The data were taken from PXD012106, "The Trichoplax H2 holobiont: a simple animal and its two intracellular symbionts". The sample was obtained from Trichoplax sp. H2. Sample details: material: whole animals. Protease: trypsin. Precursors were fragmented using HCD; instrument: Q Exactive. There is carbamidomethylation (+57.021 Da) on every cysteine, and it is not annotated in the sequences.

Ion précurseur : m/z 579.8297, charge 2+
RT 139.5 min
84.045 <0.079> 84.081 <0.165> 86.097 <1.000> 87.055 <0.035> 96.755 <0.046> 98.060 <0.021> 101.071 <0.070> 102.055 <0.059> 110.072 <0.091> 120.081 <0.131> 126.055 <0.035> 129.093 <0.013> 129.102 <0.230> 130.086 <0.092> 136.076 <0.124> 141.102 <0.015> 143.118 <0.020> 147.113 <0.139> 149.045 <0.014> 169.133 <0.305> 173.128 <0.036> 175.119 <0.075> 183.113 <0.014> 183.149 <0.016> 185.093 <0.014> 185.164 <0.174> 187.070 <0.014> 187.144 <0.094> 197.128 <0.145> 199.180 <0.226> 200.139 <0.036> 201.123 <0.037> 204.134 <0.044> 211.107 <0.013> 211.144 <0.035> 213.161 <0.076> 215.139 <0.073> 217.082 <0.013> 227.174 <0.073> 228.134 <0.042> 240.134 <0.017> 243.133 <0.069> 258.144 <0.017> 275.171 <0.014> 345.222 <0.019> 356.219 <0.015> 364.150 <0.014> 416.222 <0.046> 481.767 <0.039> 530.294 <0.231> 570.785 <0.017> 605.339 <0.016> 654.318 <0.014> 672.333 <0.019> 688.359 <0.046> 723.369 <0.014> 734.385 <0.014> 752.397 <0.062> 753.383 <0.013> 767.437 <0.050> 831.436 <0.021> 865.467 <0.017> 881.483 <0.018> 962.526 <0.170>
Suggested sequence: VPPLSYNIQK
Confidence: very strong, 99%
PTMs: none
Formula: C54H87N13O15
Calculated monoisotopic mass: 1157.6445 Da
Share of listed intensity explained: 65%
Peak annotations:
84.045 <0.079> [imm. Q-17] 84.081 <0.165> [imm. K-17] 86.097 <1.000> [imm. L/I] 87.055 <0.035> [imm. N] 96.755 <0.046> [n/a] 98.060 <0.021> [n/a] 101.071 <0.070> [imm. Q] 102.055 <0.059> [n/a] 110.072 <0.091> [n/a] 120.081 <0.131> [n/a] 126.055 <0.035> [n/a] 129.093 <0.013> [n/a] 129.102 <0.230> [y1-18] 130.086 <0.092> [y1-17] 136.076 <0.124> [imm. Y] 141.102 <0.015> [n/a] 143.118 <0.020> [n/a] 147.113 <0.139> [y1] 149.045 <0.014> [n/a] 169.133 <0.305> [a2] 173.128 <0.036> [int. LS-28] 175.119 <0.075> [n/a] 183.113 <0.014> [int. LS-18] 183.149 <0.016> [int. PL-28] 185.093 <0.014> [n/a] 185.164 <0.174> [n/a] 187.070 <0.014> [n/a] 187.144 <0.094> [n/a] 197.128 <0.145> [b2] 199.180 <0.226> [n/a] 200.139 <0.036> [int. NI-28] 201.123 <0.037> [int. LS] 204.134 <0.044> [n/a] 211.107 <0.013> [n/a] 211.144 <0.035> [int. PL] 213.161 <0.076> [n/a] 215.139 <0.073> [n/a] 217.082 <0.013> [n/a] 227.174 <0.073> [n/a] 228.134 <0.042> [int. NI] 240.134 <0.017> [n/a] 243.133 <0.069> [n/a] 258.144 <0.017> [y2-17] 275.171 <0.014> [y2] 345.222 <0.019> [n/a] 356.219 <0.015> [n/a] 364.150 <0.014> [n/a] 416.222 <0.046> [n/a] 481.767 <0.039> [y8^2] 530.294 <0.231> [y9^2] 570.785 <0.017> [n/a] 605.339 <0.016> [n/a] 654.318 <0.014> [n/a] 672.333 <0.019> [int. PPLSYN] 688.359 <0.046> [n/a] 723.369 <0.014> [n/a] 734.385 <0.014> [y6-18] 752.397 <0.062> [y6] 753.383 <0.013> [n/a] 767.437 <0.050> [n/a] 831.436 <0.021> [n/a] 865.467 <0.017> [n/a] 881.483 <0.018> [n/a] 962.526 <0.170> [y8]